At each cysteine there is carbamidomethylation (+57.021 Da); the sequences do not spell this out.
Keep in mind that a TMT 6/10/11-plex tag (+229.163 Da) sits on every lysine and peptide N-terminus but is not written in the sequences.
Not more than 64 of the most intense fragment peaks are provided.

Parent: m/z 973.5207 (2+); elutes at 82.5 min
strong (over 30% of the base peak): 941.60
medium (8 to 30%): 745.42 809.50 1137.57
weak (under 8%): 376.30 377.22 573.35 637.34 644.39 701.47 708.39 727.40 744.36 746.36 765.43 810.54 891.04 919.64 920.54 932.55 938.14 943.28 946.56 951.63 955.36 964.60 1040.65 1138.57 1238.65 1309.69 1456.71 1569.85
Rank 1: M(ox)LFATPPSSTYEK
Match probability: 0.99
Other possibilities: n/a
PTMs: oxidation on M1; Elemental formula: C83[13C]8H142N16[15N]2O26S; Theoretical neutral mass: 1945.0272 Da; Precursor mass error: -0.2 ppm; Explained intensity: 28%; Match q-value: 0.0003; Species: Homo sapiens; Order taken from the database: M1-F3, P6-E12
Fragment assignments:
m/z 376.30: y1
m/z 637.34: b3
m/z 708.39: b4
m/z 809.50: b5
m/z 810.54: b5+i
m/z 964.60: p-H2O^2
m/z 1137.57: y8
m/z 1138.57: y8+i
m/z 1238.65: y9
m/z 1309.69: y10

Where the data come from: The sample was sourced from Homo sapiens. Recorded for this sample: fraction: 18. Proteolytic enzyme: trypsin. The spectra come from Orbitrap Fusion Lumos, and fragmentation was by CID. Expect fragment mass errors of up to 0.5 m/z.